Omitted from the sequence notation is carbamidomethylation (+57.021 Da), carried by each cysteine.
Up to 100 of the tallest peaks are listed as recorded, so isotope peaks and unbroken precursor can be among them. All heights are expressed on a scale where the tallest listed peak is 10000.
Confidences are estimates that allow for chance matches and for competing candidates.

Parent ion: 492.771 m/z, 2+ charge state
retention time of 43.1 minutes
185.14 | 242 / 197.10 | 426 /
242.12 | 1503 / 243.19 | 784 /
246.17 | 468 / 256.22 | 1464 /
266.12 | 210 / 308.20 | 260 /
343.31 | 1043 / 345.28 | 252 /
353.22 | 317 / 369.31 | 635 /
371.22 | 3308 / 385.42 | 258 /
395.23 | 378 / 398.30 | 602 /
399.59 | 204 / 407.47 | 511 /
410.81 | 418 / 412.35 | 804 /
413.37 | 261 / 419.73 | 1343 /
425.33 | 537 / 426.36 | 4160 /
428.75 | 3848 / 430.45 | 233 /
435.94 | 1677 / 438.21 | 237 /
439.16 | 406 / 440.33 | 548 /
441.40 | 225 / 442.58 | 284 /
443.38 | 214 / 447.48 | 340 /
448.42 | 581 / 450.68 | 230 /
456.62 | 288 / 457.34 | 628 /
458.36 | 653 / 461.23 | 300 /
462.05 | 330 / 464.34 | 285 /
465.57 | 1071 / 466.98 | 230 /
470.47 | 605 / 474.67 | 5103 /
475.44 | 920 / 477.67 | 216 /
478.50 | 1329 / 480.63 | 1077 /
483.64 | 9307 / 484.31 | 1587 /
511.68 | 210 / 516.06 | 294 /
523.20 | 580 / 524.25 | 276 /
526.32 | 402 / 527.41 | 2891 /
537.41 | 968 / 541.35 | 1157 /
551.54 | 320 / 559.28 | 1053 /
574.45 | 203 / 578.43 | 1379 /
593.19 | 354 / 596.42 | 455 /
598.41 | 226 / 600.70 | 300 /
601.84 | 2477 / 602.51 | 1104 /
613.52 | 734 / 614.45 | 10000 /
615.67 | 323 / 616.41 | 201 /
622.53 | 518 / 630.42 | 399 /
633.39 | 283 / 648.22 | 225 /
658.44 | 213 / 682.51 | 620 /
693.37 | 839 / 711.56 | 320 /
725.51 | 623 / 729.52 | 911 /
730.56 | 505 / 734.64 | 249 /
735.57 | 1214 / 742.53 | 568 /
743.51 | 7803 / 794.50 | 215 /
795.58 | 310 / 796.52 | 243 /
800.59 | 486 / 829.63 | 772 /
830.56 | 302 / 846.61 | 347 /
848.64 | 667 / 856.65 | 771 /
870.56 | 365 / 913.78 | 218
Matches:
#1 AGLESTGIAR(+10.01) - firm, 99%
Elemental formula: C34[13C]6H71N9[15N]4O15; Monoisotopic mass: 983.5275 Da; Matched intensity: 53%; Bonds covered: 8 of 9; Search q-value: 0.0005; Protein: Oxidoreductase (NWMN_1678, A0A0H3KH77); Neutral mass: 983.527 Da
Ions assigned:
m/z 614.45: y6
m/z 483.64: p-H2O++
m/z 743.51: y7
m/z 426.36: y4
m/z 428.75: y8++
m/z 371.22: b4
m/z 527.41: y5
m/z 242.12: b3
m/z 256.22: y2
m/z 541.35: b6-H2O
m/z 559.28: b6
m/z 343.31: a4
m/z 729.52: b8
m/z 458.36: b5
m/z 369.31: y3
m/z 440.33: b5-H2O
m/z 730.56: b8 isotope
m/z 596.42: y6-H2O
m/z 353.22: b4-H2O
m/z 185.14: y1
m/z 598.41: b7-H2O
m/z 441.40: b5-H2O isotope
m/z 616.41: b7

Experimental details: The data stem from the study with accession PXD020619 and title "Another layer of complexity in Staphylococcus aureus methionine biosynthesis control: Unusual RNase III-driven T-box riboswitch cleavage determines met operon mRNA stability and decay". This sample is of Staphylococcus aureus subsp. aureus str. Newman origin. Digestion enzyme: trypsin. The experiment used CID for fragmentation. Expect fragment mass errors of up to 0.5 m/z.